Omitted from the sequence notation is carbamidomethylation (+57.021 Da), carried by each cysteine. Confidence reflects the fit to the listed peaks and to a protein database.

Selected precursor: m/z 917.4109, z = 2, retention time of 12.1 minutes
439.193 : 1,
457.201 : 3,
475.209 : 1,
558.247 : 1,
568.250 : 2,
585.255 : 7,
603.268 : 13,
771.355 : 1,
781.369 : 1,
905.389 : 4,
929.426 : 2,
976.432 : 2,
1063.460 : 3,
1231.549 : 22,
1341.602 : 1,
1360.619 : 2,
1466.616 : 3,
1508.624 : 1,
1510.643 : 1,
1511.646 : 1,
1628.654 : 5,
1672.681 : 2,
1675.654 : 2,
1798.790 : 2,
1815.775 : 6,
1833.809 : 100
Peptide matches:
1. ASNTTQPASAGGDSDALDR [strong, 90%]
Molecular formula: C71H116N24O33
Precursor error: -3.5 ppm
Bond coverage: 5 of 18
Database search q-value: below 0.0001
Organism: Periconia digitata
Marked peaks: 457.20 -> b(5)-18; 475.21 -> b(5); 585.26 -> b(6)-18; 603.27 -> b(6); 771.36 -> b(8); 905.39 -> y(9); 929.43 -> b(10); 976.43 -> y(10); 1063.46 -> y(11); 1231.55 -> y(13); 1341.60 -> y(14)-18; 1833.81 -> parent

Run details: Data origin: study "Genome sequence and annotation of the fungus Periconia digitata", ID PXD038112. The biological material was derived from Periconia digitata. Sample details: strain: Y3 (CNCM I-4278); material: mycelium. Proteins were digested with trypsin. Instrument: timsTOF Pro.